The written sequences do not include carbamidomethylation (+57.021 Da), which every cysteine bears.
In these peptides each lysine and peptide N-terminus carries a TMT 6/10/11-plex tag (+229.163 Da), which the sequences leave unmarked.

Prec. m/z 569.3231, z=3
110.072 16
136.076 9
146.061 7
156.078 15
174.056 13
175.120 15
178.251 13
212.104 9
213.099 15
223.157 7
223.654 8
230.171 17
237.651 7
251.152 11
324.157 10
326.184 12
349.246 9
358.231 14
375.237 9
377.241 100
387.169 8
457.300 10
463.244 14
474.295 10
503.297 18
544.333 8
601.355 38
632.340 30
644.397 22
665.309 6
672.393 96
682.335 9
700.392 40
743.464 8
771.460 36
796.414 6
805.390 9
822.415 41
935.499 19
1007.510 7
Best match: QVSGAVLW[Trp->Kynurenin]EQSIR, 0.90
Modifications: oxidation to kynurenine on W8 | Theoretical neutral mass: 1704.9362 Da | Mass error: +6.6 ppm | Source protein: Malonyl CoA-acyl carrier protein transacylase (Dhaf_3818, B8FRS4) | Residues: 250-262 | Organism: Desulfitobacterium hafniense | Residues the ladder does not order: S11-I12
Assignments: 175.120 y1+ | 375.237 y3+ | 503.297 y4+ | 632.340 y5+ | 822.415 y6+ | 935.499 y7+ | 358.231 b1+ | 457.300 b2+ | 544.333 b3+ | 601.355 b4+ | 672.393 b5+ | 771.460 b6+ | 805.390 y6-NH3+ | 644.397 a5+ | 743.464 a6+ | 230.171 tag ion

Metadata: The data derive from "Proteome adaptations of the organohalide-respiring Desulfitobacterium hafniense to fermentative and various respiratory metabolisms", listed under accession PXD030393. The sample is from Desulfitobacterium hafniense DCB-2. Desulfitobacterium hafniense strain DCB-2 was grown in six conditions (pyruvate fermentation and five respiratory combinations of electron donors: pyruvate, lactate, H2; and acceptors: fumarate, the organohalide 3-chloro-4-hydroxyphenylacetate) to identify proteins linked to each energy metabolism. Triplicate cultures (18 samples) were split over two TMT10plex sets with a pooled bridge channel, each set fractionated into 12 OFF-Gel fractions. Experimental condition: strain: DCB-2; material: cells; extract: OFF-Gel peptide fraction; fraction: 08. Proteolysis was carried out with trypsin. Which instrument and fragmentation? Orbitrap Fusion Lumos and HCD.